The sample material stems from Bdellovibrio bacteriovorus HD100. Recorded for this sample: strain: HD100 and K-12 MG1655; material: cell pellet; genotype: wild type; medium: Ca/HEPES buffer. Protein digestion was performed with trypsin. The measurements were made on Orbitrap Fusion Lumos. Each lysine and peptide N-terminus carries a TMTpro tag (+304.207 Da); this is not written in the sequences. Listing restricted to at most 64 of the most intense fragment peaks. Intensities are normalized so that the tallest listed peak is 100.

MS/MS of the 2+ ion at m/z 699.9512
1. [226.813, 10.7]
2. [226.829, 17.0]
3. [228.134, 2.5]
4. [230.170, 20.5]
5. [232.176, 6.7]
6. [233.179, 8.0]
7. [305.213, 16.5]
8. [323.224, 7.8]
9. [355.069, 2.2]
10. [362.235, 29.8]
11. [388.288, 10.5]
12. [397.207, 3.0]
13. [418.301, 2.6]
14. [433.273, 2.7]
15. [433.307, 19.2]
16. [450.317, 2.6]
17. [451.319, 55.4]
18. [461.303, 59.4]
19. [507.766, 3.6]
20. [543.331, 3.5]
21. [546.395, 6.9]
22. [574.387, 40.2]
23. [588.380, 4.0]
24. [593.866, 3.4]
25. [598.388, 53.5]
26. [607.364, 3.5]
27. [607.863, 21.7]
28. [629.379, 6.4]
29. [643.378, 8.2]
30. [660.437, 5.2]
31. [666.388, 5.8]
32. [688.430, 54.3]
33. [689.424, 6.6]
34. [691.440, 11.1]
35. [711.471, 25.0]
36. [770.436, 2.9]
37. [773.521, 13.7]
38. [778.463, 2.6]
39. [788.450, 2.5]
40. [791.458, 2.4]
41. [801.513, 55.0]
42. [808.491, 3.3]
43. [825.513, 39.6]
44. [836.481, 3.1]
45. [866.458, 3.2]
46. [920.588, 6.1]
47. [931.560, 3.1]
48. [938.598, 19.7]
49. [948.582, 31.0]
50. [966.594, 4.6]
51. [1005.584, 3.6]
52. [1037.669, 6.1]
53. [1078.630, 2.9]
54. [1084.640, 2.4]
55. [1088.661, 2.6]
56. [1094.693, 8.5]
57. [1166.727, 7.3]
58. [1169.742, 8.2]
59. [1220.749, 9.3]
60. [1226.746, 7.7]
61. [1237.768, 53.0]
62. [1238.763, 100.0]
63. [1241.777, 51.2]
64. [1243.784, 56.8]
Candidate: GVINLFK
ID confidence: 99%
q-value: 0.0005
From protein: Uncharacterized protein (Bd0086, Q6MRJ3)
Residues: 206-212
Protein's organism: Bdellovibrio bacteriovorus
Peak labels: 451.319 = y1+, 598.388 = y2+, 711.471 = y3+, 825.513 = y4+, 938.598 = y5+, 1037.669 = y6+, 362.235 = b1+, 461.303 = b2+, 574.387 = b3+, 688.430 = b4+, 801.513 = b5+, 948.582 = b6+, 808.491 = y4-NH3+, 931.560 = b6-NH3+, 433.307 = a2+, 546.395 = a3+, 660.437 = a4+, 773.521 = a5+, 920.588 = a6+, 691.440 = precursor-NH3++, 228.134 = int. IN, 305.213 = whole tag